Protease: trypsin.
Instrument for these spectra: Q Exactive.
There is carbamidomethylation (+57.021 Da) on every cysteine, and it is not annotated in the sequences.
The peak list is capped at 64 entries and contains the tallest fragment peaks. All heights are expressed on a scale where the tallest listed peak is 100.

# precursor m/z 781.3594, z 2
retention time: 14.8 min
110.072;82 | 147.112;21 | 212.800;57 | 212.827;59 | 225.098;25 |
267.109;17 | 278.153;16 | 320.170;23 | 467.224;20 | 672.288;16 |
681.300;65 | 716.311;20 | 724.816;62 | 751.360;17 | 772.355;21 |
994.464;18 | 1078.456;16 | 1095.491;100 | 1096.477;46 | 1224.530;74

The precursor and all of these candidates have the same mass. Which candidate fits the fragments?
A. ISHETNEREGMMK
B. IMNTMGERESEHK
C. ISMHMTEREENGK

ISHETNEREGMMK, candidate A.

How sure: high, 99%
Peak annotations: [(147.112, "y(1)"), (278.153, "y(2)"), (751.360, "y(6)"), (1095.491, "y(9)"), (1224.530, "y(10)"), (681.300, "y(11)^2+"), (724.816, "y(12)^2+"), (467.224, "b(4)"), (1078.456, "y(9)-NH3"), (672.288, "y(11)-H2O^2+"), (320.170, "b(3)-H2O"), (772.355, "parent-H2O^2+"), (225.098, "internal SH"), (267.109, "internal HE"), (110.072, "Imm-H")]